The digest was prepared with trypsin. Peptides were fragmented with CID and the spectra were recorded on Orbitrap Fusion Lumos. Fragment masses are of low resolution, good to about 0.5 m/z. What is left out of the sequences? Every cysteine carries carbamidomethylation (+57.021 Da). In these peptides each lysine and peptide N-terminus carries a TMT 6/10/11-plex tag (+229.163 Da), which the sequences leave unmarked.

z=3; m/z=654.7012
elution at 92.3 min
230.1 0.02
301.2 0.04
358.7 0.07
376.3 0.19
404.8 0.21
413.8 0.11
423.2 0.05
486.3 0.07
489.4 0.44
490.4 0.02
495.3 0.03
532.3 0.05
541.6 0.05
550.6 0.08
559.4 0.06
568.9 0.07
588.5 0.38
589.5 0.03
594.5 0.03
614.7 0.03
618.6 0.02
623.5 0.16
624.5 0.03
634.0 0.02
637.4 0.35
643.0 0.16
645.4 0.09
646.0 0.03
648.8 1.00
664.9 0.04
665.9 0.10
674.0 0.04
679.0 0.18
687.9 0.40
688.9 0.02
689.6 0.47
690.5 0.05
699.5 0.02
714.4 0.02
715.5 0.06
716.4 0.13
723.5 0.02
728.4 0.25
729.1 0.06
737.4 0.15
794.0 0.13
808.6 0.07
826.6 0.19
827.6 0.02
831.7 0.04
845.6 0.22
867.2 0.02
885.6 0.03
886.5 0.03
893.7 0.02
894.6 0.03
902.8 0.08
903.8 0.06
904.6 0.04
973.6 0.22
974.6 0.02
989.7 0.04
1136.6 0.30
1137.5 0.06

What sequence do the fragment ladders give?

The neutral mass calculated from the precursor m/z 654.7012 and charge 3+ is 1961.082 Da.

The y series is read from the C-terminus and starts from water plus a proton (19.018):
y1 376.3: +357.3 = K(+229.16)
y2 489.4: +113.1 = L/I
y3 588.5: +99.1 = V
y4 689.6: +101.1 = T
y5 826.6: +137.0 = H
y6 989.7: +163.1 = Y
Gap from the last y ion to MH+: 972.4 = residues left unassigned

Starting from a proton (1.007), the b series reads from the N-terminus:
b1 301.2: +300.2 = A with the terminal +229.16
b3 532.3: +231.1 = possibly A + C(+57.02)
b4 645.4: +113.1 = L/I
b5 716.4: +71.0 = A
b6 845.6: +129.2 = E
b7 973.6: +128.0 = Q
b8 1136.6: +163.0 = Y

These singly charged ions give only part of the sequence: A[231.1 Da]LAEQYHTVLK. L stands for leucine or isoleucine, which have the same mass.

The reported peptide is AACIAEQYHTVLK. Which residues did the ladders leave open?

- AC[+57.0215]: calculated 231.068, observed 231.1
Peptide mass: 1961.081 Da (calculated).

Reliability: 99%
Marked peaks: [(301.2, "b1"), (376.3, "y1"), (413.8, "y5^2"), (423.2, "b6^2"), (489.4, "y2"), (490.4, "y2 isotope"), (495.3, "y6^2"), (532.3, "b3"), (559.4, "y7^2"), (568.9, "b8^2"), (588.5, "y3"), (589.5, "y3 isotope"), (637.4, "b9^2"), (645.4, "b4"), (648.8, "p-18^3"), (679.0, "b10-18^2"), (687.9, "b10^2"), (689.6, "y4"), (690.5, "y4 isotope"), (716.4, "b5"), (728.4, "b11-18^2"), (737.4, "b11^2"), (794.0, "b12^2"), (808.6, "y5-18"), (826.6, "y5"), (831.7, "y12^2"), (845.6, "b6"), (973.6, "b7"), (974.6, "b7 isotope"), (989.7, "y6"), (1136.6, "b8"), (1137.5, "b8 isotope")]